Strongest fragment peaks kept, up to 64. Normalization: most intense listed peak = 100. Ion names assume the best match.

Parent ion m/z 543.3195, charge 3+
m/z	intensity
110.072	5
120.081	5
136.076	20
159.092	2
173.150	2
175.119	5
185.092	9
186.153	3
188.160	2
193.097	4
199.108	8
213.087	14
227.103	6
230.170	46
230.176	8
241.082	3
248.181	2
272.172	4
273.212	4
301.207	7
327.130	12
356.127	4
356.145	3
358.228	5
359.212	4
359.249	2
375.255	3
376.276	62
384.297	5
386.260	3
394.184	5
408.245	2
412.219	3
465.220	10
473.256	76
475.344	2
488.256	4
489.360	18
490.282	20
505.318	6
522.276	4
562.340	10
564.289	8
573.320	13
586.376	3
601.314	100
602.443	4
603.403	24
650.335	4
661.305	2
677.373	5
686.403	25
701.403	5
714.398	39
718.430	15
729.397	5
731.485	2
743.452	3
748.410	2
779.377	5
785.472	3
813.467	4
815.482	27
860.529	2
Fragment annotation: y(1) +K(+229.16) (376.276), y(2) +L (489.360), y(3) +N (603.403), y(4) +D (718.430), y(5) +P (815.482), y(5)++ (408.245), b(1) +(+229.16)-A (301.207), b(2) +G (358.228), b(3) +D (473.256), b(4) +Q (601.314), b(5) +L (714.398), b(6) +V (813.467), y(1)-NH3 (359.249), y(3)-NH3 (586.376), y(4)-NH3 (701.403), y(7)-H2O++ (505.318), a(1) (273.212), a(4) (573.320), a(5) (686.403), a(6) (785.472), internal PD-CO (185.092), internal PD (213.087), internal PDN (327.130), tag ion (230.170)
Possible identities:
  (+229.16)-AGDQLVPDNLK(+229.16) - 0.99
Mods: a TMT 6/10/11-plex tag on the N-terminus and a TMT 6/10/11-plex tag on K11
Bond coverage: 10 of 10
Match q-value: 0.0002
From protein: Rab3 GTPase-activating protein catalytic subunit (RAB3GAP1, Q15042)
Species: Homo sapiens
Measured neutral mass: 1626.937 Da

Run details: Source organism: Homo sapiens. Sample details: run type: fraction series; material: cells; fraction: 3. enzyme=trypsin. These are HCD spectra acquired on Q Exactive HF.